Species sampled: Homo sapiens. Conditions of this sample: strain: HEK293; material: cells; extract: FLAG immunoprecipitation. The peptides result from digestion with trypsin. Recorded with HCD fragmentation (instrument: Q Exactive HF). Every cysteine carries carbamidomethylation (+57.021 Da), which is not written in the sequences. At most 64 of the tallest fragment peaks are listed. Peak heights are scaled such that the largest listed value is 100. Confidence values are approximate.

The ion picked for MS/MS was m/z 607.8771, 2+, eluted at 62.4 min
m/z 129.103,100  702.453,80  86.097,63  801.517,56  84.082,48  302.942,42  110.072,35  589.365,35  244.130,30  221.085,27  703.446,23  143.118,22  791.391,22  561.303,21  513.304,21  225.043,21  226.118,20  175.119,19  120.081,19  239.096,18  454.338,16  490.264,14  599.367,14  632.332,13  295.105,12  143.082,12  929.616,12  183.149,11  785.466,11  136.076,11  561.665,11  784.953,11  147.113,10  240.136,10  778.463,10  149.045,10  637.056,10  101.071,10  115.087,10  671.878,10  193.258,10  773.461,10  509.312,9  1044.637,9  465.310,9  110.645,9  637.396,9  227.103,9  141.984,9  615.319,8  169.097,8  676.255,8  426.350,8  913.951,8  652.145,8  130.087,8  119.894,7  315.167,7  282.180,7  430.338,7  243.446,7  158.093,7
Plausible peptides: {"GLDKVITVLTR": "firm"}
Molecular formula: C54H99N15O16 | Calculated monoisotopic mass: 1213.7394 Da | Share of listed intensity explained: 35% | Protein match: Maternal embryonic leucine zipper kinase (MELK, Q14680) | Neutral mass: 1213.740 Da | Stretches of unproven order: G1-L2, T7-T10
Ion assignments:
y1 175.119
y5 589.365
y6 702.453
y7 801.517
y8 929.616
y8++ 465.310
y9 1044.637
b5 513.304
y1-NH3 158.093
a2 143.118
p-NH3++ 599.367
K-NH3 immonium 84.082
L/I immonium 86.097